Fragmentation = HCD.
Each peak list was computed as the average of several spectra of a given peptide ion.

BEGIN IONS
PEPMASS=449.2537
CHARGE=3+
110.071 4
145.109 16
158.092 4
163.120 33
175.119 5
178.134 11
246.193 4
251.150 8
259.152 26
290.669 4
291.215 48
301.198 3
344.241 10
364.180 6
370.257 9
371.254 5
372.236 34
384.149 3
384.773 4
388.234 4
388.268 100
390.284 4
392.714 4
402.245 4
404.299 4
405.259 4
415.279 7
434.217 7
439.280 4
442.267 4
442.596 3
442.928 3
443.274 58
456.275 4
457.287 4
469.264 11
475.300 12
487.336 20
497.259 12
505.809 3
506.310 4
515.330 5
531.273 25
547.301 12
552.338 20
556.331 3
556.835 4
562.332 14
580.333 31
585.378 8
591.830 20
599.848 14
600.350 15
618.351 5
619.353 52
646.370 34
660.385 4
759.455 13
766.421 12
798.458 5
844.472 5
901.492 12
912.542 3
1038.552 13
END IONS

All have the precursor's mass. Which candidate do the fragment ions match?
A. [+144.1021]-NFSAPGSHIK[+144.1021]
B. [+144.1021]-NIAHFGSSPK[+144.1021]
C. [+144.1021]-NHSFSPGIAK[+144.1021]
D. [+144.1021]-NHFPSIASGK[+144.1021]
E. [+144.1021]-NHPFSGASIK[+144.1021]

Best fit: B
How many b and y ions does each candidate match? 3 for A, 12 for B, 2 for C, 5 for D and 4 for E.

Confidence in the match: 99%
Fragment ions:
110.071 imm(H)
145.109 tag ion
259.152 b1
290.669 b4(2+)
291.215 y1
344.241 a2
370.257 y2-18
372.236 b2
388.268 y2
392.714 b6(2+)
415.279 a3
443.274 b3
457.287 y3-18
475.300 y3
552.338 a4
562.332 y4
580.333 b4
619.353 y5
766.421 y6